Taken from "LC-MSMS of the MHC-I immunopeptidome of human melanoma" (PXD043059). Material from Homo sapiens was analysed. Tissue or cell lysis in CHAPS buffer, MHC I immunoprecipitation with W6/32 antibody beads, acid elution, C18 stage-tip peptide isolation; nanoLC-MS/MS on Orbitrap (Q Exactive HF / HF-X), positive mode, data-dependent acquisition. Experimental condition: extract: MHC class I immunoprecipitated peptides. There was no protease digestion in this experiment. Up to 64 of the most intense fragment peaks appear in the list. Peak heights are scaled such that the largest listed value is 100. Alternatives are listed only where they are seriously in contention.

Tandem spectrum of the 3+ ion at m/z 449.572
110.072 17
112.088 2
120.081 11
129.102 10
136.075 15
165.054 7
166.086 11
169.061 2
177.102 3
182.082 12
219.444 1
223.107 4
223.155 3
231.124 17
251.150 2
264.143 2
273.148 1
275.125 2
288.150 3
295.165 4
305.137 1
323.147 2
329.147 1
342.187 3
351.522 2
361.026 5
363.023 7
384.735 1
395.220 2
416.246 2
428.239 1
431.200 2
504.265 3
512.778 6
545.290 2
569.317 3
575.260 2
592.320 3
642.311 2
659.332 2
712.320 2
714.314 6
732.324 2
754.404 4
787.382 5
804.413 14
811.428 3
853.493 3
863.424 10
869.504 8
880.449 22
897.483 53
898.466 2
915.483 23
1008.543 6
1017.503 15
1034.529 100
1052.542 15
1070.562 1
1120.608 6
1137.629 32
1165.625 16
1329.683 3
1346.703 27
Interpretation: RMKENQKHIY
Confidence in the match: 99%
Mods: none
Molecular formula: C58H95N19O16S
Calculated mass: 1345.6925 Da
Cleavages seen: 8 of 9
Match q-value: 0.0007
Protein match: Heat shock protein HSP 90-alpha (HSP90AA1, P07900)
Location: 483-492
Taxon: Homo sapiens
Observed mass: 1345.694 Da
Fragment assignments: {"182.082": "y1", "295.165": "y2", "288.150": "b2", "416.246": "b3", "545.290": "b4", "273.148": "b4²⁺", "659.332": "b5", "787.382": "b6", "915.483": "b7", "1052.542": "b8", "1165.625": "b9", "264.143": "b4-H2O²⁺", "642.311": "b5-NH3", "897.483": "b7-H2O", "898.466": "b7-NH3", "1034.529": "b8-H2O", "1137.629": "a9", "1346.703": "precursor", "223.155": "internal HI-CO", "251.150": "internal HI", "110.072": "immonium H", "112.088": "immonium R-NH3", "136.075": "immonium Y"}